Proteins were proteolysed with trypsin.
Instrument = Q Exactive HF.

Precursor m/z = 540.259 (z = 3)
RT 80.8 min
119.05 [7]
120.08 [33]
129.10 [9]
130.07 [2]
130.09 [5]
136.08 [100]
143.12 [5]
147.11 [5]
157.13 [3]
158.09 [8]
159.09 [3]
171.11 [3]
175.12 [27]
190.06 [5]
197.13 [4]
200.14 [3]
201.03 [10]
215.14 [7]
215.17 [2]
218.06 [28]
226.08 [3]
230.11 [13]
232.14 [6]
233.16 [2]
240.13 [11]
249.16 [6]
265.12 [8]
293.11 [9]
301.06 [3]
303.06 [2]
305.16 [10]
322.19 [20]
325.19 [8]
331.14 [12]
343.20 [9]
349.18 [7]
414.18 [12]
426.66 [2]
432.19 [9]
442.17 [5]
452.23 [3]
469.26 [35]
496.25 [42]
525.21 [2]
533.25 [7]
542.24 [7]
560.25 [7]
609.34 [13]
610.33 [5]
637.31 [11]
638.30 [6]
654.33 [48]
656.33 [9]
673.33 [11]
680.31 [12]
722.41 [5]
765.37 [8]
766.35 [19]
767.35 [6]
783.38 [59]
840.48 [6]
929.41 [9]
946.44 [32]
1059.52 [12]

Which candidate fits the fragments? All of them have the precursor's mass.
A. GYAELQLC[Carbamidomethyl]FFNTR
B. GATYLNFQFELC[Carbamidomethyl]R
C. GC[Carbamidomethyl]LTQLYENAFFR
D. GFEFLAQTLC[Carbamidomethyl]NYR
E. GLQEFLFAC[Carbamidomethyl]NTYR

Candidate C: GC[Carbamidomethyl]LTQLYENAFFR.

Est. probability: 99%
Matched peaks: imm F = 120.08; imm Y = 136.08; y1-NH3 = 158.09; y1 = 175.12; a2 = 190.06; int(LT-H2O) = 197.13; int(LT) = 215.14; b2 = 218.06; int(TQ) = 230.11; int(YE-CO) = 265.12; int(YE) = 293.11; y2-NH3 = 305.16; y2 = 322.19; int(LTQ-H2O) = 325.19; b3 = 331.14; int(LTQ) = 343.20; b4-H2O = 414.18; b4 = 432.19; y3-NH3 = 452.23; y3 = 469.26; b5-H2O = 542.24; b5 = 560.25; y5-NH3 = 637.31; y5 = 654.33; b6 = 673.33; y6-H2O = 765.37; y6-NH3 = 766.35; y6 = 783.38; y7-NH3 = 929.41; y7 = 946.44; y8 = 1059.52